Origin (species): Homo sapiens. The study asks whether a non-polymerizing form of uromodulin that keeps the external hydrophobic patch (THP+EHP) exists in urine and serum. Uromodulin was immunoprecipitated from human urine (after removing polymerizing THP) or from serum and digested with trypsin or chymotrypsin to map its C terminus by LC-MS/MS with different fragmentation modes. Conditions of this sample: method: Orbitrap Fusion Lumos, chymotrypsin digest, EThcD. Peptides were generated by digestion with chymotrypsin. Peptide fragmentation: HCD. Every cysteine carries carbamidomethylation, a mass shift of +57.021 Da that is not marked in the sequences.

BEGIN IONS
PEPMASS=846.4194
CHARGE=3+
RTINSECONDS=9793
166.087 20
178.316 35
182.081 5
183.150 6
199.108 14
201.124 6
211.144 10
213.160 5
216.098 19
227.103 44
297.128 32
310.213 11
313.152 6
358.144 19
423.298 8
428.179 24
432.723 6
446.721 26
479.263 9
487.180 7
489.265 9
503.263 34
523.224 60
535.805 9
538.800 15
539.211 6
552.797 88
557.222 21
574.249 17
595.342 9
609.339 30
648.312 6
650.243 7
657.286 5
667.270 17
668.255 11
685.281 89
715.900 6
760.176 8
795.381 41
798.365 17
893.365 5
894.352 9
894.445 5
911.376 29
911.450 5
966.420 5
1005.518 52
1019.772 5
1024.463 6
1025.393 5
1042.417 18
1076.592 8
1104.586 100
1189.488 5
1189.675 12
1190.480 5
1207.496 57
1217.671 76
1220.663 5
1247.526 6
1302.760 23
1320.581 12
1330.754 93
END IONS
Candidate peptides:
- SERQFFPIVIIPTNDEQPEMF, 0.99
Mods: none | Chemical formula: C116H173N27O35S | Precursor error: +2.2 ppm | Intensity explained: 78% | Cleavages seen: 10 of 20 | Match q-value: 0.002 | Source protein: FRAS1-related extracellular matrix protein 2 (FREM2, Q5SZK8) | Taxon: Homo sapiens | Measured neutral mass: 2536.236 Da | Order not fixed by the main ion series: S1-F5, P12-Q17, P18-E19
Fragment assignments:
y1 166.087
PI-28 internal 183.150
PT internal 199.108
PI internal 211.144
IV internal 213.160
TN internal 216.098
PE internal 227.103
y2 297.128
PIV internal 310.213
PTN internal 313.152
PEM internal 358.144
PIVI internal 423.298
PTND internal 428.179
b7^2 446.721
NDEQ internal 487.180
b8^2 503.263
y4 523.224
b9^2 552.797
PTNDE internal 557.222
b10^2 609.339
b5 648.312
PTNDEQ internal 685.281
b6 795.381
b8 1005.518
a9 1076.592
b9 1104.586
y10-18 1189.488
a10 1189.675
y10-17 1190.480
y10 1207.496
b10 1217.671
a11 1302.760
y11 1320.581
b11 1330.754